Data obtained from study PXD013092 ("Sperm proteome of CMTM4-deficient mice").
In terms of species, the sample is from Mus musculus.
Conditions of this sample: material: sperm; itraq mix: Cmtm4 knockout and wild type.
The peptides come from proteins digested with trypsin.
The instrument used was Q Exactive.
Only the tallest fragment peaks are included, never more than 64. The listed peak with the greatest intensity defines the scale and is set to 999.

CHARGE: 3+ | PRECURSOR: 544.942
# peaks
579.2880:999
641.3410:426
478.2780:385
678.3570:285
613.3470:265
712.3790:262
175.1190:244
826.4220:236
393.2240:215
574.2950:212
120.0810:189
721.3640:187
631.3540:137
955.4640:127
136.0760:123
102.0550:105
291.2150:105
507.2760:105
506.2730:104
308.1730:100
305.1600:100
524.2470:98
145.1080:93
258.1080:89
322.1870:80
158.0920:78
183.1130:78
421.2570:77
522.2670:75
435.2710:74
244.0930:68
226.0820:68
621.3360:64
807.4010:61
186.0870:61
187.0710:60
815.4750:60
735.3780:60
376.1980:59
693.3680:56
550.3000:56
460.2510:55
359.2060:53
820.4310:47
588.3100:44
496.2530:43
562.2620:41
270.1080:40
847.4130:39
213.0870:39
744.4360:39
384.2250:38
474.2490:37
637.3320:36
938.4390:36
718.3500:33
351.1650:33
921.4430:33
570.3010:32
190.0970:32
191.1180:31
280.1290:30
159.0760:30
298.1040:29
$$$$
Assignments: y1 +R (175.12), y2 +F (322.19), y3 +A (393.22), y4 +E (522.27), y5 +G (579.29), y6 +V (678.36), y7 +E (807.40), y8 +N (921.44), b1 +(itraq4)-Y (308.17), b2 +L (421.26), b3 +G (478.28), b4 +Y (641.34), b5 +A (712.38), b6 +N (826.42), b7 +E (955.46), y1-NH3 (158.09), y2-NH3 (305.16), y3-NH3 (376.20), y5-NH3 (562.26), b7-NH3 (938.44), a4 (613.35), internal GE-CO (159.08), internal AN (186.09), internal GE (187.07), internal NE-H2O (226.08), internal NE (244.09), internal GEA (258.11), immonium E (102.06), immonium F (120.08), immonium Y (136.08), intact tag (145.11)
Peptide matches: {"(itraq4)-YLGYANEVGEAFR": 0.99}
Monoisotopic mass: 1631.8066 Da | Share of listed intensity explained: 70% | Taxon: Mus musculus